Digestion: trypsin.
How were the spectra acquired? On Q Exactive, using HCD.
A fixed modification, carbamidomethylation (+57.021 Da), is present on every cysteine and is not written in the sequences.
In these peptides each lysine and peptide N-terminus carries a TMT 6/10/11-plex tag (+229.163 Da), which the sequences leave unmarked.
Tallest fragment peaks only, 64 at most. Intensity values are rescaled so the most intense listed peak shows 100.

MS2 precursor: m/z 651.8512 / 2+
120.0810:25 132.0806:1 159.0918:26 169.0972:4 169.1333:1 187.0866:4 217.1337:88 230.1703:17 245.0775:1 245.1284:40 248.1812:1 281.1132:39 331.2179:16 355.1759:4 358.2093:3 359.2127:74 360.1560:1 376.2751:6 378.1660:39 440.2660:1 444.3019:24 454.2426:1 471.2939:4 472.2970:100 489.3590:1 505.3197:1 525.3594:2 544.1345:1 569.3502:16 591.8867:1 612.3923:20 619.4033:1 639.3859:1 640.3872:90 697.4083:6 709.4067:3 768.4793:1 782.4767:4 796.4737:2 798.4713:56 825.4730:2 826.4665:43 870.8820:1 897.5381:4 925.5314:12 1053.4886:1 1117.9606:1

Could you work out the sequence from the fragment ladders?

For the precursor at m/z 651.8512 in charge state 2+, the neutral mass is 1301.688 Da.

b-ion ladder, read starting at the N-terminus, from a single proton (1.007):
b1 359.2127: +358.2054 = E with the terminal +229.16
b2 472.2970: +113.0843 = L/I
b3 569.3502: +97.0532 = P
b4 640.3872: +71.0370 = A
b5 826.4665: +186.0793 = W
b6 925.5314: +99.0649 = V
Whole peptide (MH+, less water) minus the last b ion: 359.15 = a stretch of undetermined residues

Putting the steps together: ELPAWV[359.15 Da]. This is not a full sequence. Mass does not tell L from I, so L stands for either.

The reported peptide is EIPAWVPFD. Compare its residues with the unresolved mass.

359.15: PFD, 359.148 by calculation
The peptide's calculated mass is 1301.686 Da.

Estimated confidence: 99%
Peak labels: immonium F 120.0810 | immonium W 159.0918 | int. PA 169.0972 | int. PF-CO 217.1337 | tag ion 230.1703 | int. PF 245.1284 | y2 281.1132 | a1 331.2179 | int. PAW 355.1759 | b1 359.2127 | y3-H2O 360.1560 | y3 378.1660 | a2 444.3019 | int. PAWV 454.2426 | b2 472.2970 | b3 569.3502 | a4 612.3923 | b4 640.3872 | a5 798.4713 | b5 826.4665 | a6 897.5381 | b6 925.5314